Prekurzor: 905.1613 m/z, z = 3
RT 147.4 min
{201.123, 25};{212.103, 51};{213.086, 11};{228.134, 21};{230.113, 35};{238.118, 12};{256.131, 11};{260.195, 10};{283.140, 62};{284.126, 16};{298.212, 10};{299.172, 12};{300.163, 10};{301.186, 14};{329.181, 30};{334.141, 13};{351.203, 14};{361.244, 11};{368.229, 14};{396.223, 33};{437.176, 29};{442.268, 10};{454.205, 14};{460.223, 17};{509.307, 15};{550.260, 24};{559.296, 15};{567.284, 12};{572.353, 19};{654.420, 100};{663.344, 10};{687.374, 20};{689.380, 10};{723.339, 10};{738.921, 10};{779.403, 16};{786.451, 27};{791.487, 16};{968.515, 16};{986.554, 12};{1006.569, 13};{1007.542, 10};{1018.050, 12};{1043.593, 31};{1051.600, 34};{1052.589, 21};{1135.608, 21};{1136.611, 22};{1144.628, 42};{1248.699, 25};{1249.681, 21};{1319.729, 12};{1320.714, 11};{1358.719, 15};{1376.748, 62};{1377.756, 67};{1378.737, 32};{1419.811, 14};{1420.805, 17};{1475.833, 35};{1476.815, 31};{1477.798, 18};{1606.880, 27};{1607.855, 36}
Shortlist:
1. GNPNALIVTGAVMVGAIETNHPPVTLK, high
Formula: C120H201N33O36S
Calculated mass: 2712.4633 Da
Intensity explained: 57%
Protein: Periplasmic tricarboxylate binding receptor (TctC) (tctC, Q1LHF5)
Protein positions: 88-114
Measured neutral mass: 2712.462 Da
Ion assignments:
  212.10 internal TGA-H2O
  228.13 internal GAV
  230.11 internal TGA
  260.20 y_2+
  283.14 internal PNA
  298.21 internal ALI
  299.17 internal NAL
  329.18 internal VTGA
  361.24 y_3+
  396.22 internal PNAL
  437.18 b_5-NH3+
  454.21 b_5+
  509.31 internal PNALI
  550.26 b_6-NH3+
  559.30 y_10-H2O++
  567.28 b_6+
  654.42 y_6+
  663.34 b_7-NH3+
  791.49 y_7+
  1006.57 y_9+
  1135.61 y_10+
  1136.61 y_10+ 13C
  1248.70 y_11+
  1319.73 y_12+
  1320.71 b_14-NH3+
  1358.72 y_13-H2O+
  1376.75 y_13+
  1377.76 y_13+ 13C
  1475.83 y_14+
  1606.88 y_15+
Likely co-fragmented peptide: DLNKLNQWQFADVTGSLVDQLGVR (3+, m/z 906.14): y_5+ 572.35, y_7+ 786.45, y_10+ 1043.59, y_11+ 1144.63

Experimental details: The sample was prepared from Cupriavidus metallidurans CH34. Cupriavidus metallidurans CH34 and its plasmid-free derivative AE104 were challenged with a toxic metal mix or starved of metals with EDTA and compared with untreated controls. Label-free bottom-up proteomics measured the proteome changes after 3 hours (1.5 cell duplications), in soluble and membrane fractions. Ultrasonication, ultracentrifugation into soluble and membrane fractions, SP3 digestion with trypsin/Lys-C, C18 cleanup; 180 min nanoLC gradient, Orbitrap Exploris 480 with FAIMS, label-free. Conditions of this sample: medium: Tris-buffered mineral salt medium with sodium gluconate. Peptides were produced with trypsin as the protease. Measured on Orbitrap Exploris 480 (HCD).